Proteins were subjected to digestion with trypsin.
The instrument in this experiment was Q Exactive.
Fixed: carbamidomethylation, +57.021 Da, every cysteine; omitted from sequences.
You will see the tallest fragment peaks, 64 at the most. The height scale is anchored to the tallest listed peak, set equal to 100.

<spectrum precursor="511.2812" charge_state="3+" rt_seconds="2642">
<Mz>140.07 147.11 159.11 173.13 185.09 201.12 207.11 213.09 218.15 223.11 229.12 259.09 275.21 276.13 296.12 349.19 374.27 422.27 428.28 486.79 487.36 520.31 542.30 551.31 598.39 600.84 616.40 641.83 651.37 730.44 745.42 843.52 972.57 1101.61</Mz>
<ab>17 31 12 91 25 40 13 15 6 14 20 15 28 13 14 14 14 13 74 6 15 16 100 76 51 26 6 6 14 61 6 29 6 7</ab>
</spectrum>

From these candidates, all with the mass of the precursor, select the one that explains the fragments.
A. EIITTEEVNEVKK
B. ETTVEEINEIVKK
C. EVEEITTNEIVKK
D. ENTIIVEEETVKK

B fits best.

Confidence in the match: 99%
Peak identities: y1 147.11, y2 275.21, y3 374.27, y4 487.36, y5 616.40, y6 730.44, y7 843.52, y7 2+ 422.27, y8 972.57, y8 2+ 486.79, y9 1101.61, y9 2+ 551.31, y10 2+ 600.84, y11 2+ 651.37, y5-H2O 598.39, y9-H2O 2+ 542.30, b2-H2O 213.09, internal-TV-CO 173.13, internal-TV 201.12, internal-VE 229.12, internal-EE 259.09